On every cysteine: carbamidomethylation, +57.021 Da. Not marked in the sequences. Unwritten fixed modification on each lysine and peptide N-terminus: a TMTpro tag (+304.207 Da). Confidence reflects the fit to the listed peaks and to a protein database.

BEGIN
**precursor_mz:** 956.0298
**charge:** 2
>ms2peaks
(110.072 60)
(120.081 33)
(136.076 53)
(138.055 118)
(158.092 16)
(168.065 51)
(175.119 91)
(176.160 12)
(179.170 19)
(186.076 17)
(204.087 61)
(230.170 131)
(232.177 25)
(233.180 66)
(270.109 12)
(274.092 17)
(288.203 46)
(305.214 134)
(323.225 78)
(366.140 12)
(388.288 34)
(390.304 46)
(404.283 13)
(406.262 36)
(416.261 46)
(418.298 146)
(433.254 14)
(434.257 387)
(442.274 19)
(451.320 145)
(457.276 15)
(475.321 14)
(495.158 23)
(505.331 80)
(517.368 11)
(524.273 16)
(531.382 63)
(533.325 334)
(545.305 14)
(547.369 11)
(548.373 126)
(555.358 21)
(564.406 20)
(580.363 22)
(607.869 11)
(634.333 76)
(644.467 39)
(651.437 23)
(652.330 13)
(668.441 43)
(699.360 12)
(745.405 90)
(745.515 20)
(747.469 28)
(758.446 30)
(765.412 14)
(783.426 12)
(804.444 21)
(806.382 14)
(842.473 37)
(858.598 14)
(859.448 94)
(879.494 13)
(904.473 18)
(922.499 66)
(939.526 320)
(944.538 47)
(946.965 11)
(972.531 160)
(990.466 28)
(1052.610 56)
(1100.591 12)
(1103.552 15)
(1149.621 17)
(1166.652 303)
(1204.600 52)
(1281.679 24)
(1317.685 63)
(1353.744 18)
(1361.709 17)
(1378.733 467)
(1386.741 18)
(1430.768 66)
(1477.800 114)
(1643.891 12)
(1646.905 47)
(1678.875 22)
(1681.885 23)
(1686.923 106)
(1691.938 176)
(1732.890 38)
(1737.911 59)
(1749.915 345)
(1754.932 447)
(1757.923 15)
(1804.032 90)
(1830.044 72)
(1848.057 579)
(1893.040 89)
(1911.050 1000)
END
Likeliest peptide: EVPN[+0.9840]NLPPSLEQLR
Confidence in the match: 0.99
Calculated monoisotopic mass: 1910.0434 Da
Precursor error: +0.9 ppm
Share of listed intensity explained: 45%
Source protein: Prolargin isoform X1 (PRELP, A0A9F5ITW7)
Species: Python bivittatus
Assigned peaks:
m/z 158.092: y1-NH3
m/z 175.119: y1
m/z 288.203: y2
m/z 305.214: intact tag
m/z 406.262: a1
m/z 416.261: y3
m/z 434.257: b1
m/z 505.331: a2
m/z 524.273: int(PPSLE)
m/z 533.325: b2
m/z 545.305: y4
m/z 652.330: int(PPSLEQ)
m/z 745.405: b4
m/z 842.473: y7
m/z 859.448: b5
m/z 922.499: y8-NH3
m/z 939.526: y8
m/z 944.538: a6
m/z 972.531: b6
m/z 1052.610: y9
m/z 1149.621: b8-NH3
m/z 1281.679: y11
m/z 1361.709: y12-NH3
m/z 1378.733: y12
m/z 1477.800: y13
m/z 1911.050: parent

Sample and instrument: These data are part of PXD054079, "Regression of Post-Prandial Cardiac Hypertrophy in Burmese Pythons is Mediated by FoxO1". Sample source (organism): Python bivittatus. The proteins underwent trypsin digestion. The spectra were recorded on Q Exactive HF-X. Where isotope peaks gave a fragment's charge, it was converted to its singly charged m/z.